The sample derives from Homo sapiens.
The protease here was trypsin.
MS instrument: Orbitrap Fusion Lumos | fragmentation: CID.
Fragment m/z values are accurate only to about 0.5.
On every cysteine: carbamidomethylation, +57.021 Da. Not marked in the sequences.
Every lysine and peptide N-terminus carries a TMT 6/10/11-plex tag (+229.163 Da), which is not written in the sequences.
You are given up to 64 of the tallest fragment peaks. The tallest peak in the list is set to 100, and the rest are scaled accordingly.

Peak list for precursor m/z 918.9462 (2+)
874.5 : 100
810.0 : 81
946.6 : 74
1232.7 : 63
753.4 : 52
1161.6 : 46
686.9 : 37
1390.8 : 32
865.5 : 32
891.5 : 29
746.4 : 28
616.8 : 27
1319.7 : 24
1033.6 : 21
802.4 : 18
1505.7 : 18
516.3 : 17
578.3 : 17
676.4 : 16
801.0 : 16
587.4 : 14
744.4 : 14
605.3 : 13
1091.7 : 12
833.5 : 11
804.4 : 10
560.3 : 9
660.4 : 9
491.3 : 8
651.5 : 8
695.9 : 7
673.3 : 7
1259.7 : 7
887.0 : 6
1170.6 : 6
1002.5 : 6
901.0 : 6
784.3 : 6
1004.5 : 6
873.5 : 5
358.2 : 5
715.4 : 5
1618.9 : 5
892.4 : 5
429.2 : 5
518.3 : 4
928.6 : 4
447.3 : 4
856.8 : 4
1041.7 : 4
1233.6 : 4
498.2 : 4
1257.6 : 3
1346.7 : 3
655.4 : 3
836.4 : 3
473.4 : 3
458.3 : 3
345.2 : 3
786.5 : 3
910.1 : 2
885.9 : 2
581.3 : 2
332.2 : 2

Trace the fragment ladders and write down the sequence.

Neutral mass 1835.878 Da (precursor m/z 918.9462, 2+).

y fragments, read from the C-terminus, starting with one water and one proton (19.018):
y(n) 332.2: +313.2 = a stretch that the mass alone does not identify
y(n) 447.3: +115.1 = D
y(n) 518.3: +71.0 = A
y(n) 605.3: +87.0 = S
y(n) 676.4: +71.1 = A
y(n) 804.4: +128.0 = Q
y(n) 891.5: +87.1 = S
y(n) 1004.5: +113.0 = L/I
y(n) 1091.7: +87.2 = S
y(n) 1259.7: +168.0 = a gap, perhaps A + P
y(n) 1346.7: +87.0 = S
From the last y ion to the intact peptide (MH+): 490.2 = a gap, perhaps C(+57.02) + T, or F + N, or M(+15.99) + N, after taking off the terminal +229.16

b series, N-terminal residue first, counted from a proton (1.007):
b2 491.3: +490.3 = a gap, perhaps C(+57.02) + T, or F + N, or M(+15.99) + N, after taking off the terminal +229.16
b3 578.3: +87.0 = S
b5 746.4: +168.1 = a gap, perhaps A + P
b6 833.5: +87.1 = S
b7 946.6: +113.1 = L/I
b8 1033.6: +87.0 = S
b9 1161.6: +128.0 = Q
b10 1232.7: +71.1 = A
b11 1319.7: +87.0 = S
b12 1390.8: +71.1 = A
b13 1505.7: +114.9 = D
b14 1618.9: +113.2 = L/I
Interval from the last b ion to the full peptide (MH+ less H2O): 200.0 = a gap, perhaps A + E, or L/I + S, or T + V

From these steps alone: [490.3 Da]S[168.1 Da]SLSQASADL[200.0 Da]. L stands for leucine or isoleucine, which have the same mass.

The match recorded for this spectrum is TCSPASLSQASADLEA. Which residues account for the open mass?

The gap of 490.3 is [TMT6plex]-TC[Carbamidomethyl], calculated 490.241.
The gap of 168.1 is PA, calculated 168.090.
The gap of 200.0 is EA, calculated 200.080.
Its calculated mass is 1835.877 Da, and the precursor gives 1835.878.

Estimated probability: 99%
Ion assignments: 332.2 = y3+, 447.3 = y4+, 518.3 = y5+, 605.3 = y6+, 676.4 = y7+, 804.4 = y8+, 891.5 = y9+, 1004.5 = y10+, 1091.7 = y11+, 1259.7 = y13+, 1346.7 = y14+, 491.3 = b2+, 578.3 = b3+, 746.4 = b5+, 833.5 = b6+, 946.6 = b7+, 1033.6 = b8+, 1161.6 = b9+, 1232.7 = b10+, 1319.7 = b11+, 1390.8 = b12+, 1505.7 = b13+, 1618.9 = b14+, 429.2 = y4-H2O+, 587.4 = y6-H2O+, 786.5 = y8-H2O+, 873.5 = y9-H2O+, 473.4 = b2-H2O+, 560.3 = b3-H2O+, 928.6 = b7-H2O+, 910.1 = precursor-H2O++, 892.4 = y9+ isotope, 1233.6 = b10+ isotope